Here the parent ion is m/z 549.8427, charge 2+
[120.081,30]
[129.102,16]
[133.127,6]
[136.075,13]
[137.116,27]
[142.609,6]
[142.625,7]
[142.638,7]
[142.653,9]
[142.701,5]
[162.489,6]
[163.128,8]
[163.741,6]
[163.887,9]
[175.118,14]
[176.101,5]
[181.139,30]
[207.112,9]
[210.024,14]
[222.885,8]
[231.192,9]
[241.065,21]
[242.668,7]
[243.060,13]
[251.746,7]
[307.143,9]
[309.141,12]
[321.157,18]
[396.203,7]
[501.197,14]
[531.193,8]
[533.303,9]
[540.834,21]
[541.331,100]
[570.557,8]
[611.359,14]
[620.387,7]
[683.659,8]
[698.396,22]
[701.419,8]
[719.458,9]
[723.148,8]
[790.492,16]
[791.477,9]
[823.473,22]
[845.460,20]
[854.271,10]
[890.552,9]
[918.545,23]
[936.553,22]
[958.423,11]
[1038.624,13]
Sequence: R(+6.02)ISAVSVAQR(+6.02)
Match confidence: high
Calculated monoisotopic mass: 1097.6708 Da
Precursor error: +0.0 ppm
Cleavages seen: 6 of 9
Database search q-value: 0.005
From protein: ATP-dependent RNA helicase DHX30 (DHX30, Q7L2E3)
Protein's organism: Homo sapiens
Precursor neutral mass: 1097.671 Da
Stretches of unproven order: S3-S6
Labelled peaks: 541.331: p-NH3++, 181.139: y1, 918.545: b9, 823.473: y8, 936.553: y9, 540.834: p-H2O++, 790.492: b8, 719.458: b7, 890.552: a9, 163.128: y1-H2O, 620.387: b6

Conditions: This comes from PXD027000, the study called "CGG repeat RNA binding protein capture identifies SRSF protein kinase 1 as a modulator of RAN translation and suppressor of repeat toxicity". In terms of species, the sample is from Homo sapiens. Conditions of this sample: strain: HEK293T; material: cells; extract: FLAG pull-down of PP7-tagged RNA. Proteins were digested with trypsin. Instrument used: Orbitrap Fusion. Fragmentation used: HCD.